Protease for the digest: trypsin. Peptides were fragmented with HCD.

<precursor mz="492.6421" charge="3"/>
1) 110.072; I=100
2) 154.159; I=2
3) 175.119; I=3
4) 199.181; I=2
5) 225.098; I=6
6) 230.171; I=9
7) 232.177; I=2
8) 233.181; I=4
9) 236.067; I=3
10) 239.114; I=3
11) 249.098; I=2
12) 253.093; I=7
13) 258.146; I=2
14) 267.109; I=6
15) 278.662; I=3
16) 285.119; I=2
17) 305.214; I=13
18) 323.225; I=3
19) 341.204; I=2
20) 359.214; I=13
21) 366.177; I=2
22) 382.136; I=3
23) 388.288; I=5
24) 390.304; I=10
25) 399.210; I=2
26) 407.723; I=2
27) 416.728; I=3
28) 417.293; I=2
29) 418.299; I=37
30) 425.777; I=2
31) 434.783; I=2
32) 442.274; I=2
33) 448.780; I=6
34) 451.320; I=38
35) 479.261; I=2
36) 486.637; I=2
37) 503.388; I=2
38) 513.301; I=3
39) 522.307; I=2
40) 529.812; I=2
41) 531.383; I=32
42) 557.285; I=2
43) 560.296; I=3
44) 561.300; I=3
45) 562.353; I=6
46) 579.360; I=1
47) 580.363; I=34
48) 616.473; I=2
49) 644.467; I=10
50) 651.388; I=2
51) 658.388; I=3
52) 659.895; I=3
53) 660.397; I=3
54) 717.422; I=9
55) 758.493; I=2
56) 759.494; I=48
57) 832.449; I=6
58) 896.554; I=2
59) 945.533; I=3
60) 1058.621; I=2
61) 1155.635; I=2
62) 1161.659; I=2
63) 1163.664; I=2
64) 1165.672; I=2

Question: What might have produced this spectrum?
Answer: (tmtpro)-ILLDHEK(tmtpro)
Probability: 0.99

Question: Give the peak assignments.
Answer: y1 (451.320), y2 (580.363), y3 (717.422), y3 2+ (359.214), y4 (832.449), y4 2+ (416.728), y5 (945.533), y6 (1058.621), y6 2+ (529.812), b1 (418.299), b2 (531.383), b3 (644.467), b4 (759.494), b5 (896.554), b5 2+ (448.780), b6 2+ (513.301), y2-H2O (562.353), y4-H2O 2+ (407.723), a1 (390.304), a2 (503.388), a3 (616.473), prec-H2O 3+ (486.637), internal DH-CO (225.098), internal HE-CO (239.114), internal HE-H2O (249.098), internal DH (253.093), internal HE (267.109), internal LDH (366.177), internal DHE (382.136), internal LLDH (479.261), immonium H (110.072), intact tag (305.214)